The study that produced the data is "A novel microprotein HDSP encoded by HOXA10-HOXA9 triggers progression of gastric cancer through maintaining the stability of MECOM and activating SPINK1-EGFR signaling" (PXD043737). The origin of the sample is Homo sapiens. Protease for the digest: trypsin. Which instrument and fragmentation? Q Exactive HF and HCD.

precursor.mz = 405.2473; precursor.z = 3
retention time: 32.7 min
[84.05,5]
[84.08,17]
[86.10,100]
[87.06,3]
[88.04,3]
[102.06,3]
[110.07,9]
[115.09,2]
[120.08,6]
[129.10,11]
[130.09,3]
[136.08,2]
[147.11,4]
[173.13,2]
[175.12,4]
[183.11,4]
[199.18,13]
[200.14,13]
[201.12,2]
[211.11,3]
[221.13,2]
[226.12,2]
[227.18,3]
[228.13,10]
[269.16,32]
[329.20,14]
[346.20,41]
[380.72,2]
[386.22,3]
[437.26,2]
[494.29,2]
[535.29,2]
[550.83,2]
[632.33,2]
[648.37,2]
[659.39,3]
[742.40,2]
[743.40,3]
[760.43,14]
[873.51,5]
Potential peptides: {"LLNLTERQVK": "50%", "ILNLTERQVK": "50%"}
Precursor neutral mass: 1212.720 Da
What each peak is for the first candidate:
  84.05 E-H2O immonium
  84.08 K-NH3 immonium
  86.10 L/I immonium
  87.06 N immonium
  102.06 E immonium
  129.10 y1-H2O+
  130.09 y1-NH3+
  147.11 y1+
  199.18 a2+
  200.14 LN-CO internal
  227.18 b2+
  228.13 LN internal
  380.72 y6++
  437.26 y7++
  494.29 y8++
  550.83 y9++
  659.39 y5+
  743.40 y6-NH3+
  760.43 y6+
  873.51 y7+